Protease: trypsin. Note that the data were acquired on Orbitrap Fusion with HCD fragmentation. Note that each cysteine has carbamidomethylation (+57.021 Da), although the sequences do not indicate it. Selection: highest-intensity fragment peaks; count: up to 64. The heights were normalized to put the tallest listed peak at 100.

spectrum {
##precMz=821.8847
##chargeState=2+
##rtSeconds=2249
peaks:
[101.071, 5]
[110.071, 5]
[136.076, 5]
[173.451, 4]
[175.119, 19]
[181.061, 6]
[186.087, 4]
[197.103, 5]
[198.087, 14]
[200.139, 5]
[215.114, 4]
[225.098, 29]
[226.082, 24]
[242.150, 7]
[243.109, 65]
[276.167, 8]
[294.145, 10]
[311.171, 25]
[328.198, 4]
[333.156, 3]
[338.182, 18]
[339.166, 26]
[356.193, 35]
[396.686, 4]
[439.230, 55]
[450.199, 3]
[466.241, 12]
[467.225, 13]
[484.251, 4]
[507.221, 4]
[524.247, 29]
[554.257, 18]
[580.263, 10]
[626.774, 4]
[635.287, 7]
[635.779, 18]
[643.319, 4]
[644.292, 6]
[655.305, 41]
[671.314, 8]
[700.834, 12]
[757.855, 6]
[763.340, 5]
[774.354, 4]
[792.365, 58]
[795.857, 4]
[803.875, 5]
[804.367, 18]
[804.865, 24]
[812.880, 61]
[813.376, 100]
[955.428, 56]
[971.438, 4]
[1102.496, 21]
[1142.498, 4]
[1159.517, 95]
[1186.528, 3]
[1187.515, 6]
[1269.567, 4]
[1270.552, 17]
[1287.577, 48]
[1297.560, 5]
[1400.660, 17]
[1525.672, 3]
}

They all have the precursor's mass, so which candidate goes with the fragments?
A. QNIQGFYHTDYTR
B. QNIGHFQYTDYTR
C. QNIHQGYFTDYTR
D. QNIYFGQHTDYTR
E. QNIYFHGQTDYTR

Best fit: A
The number of matched b and y ions is 19 for A, 12 for B, 12 for C, 14 for D and 12 for E.

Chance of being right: 0.99
Interpreted peaks: 101.071 (a1+), 110.071 (imm H), 136.076 (imm Y), 175.119 (y1+), 186.087 (QG internal), 215.114 (a2+), 225.098 (b2-H2O+), 226.082 (b2-NH3+), 242.150 (IQ internal), 243.109 (b2+), 276.167 (y2+), 328.198 (a3+), 333.156 (QGF internal), 338.182 (b3-H2O+), 339.166 (b3-NH3+), 356.193 (b3+), 396.686 (y6++), 439.230 (y3+), 466.241 (b4-H2O+), 467.225 (b4-NH3+), 484.251 (b4+), 524.247 (b5-NH3+), 554.257 (y4+), 580.263 (y9++), 635.287 (y10-H2O++), 635.779 (y10-NH3++), 644.292 (y10++), 655.305 (y5+), 671.314 (b6-NH3+), 700.834 (y11++), 757.855 (y12++), 774.354 (y6-H2O+), 792.365 (y6+), 812.880 (parent-H2O++), 813.376 (parent-NH3++), 955.428 (y7+), 971.438 (b8-NH3+), 1102.496 (y8+), 1142.498 (y9-NH3+), 1159.517 (y9+), 1186.528 (b10-H2O+), 1187.515 (b10-NH3+), 1269.567 (y10-H2O+), 1270.552 (y10-NH3+), 1287.577 (y10+), 1400.660 (y11+)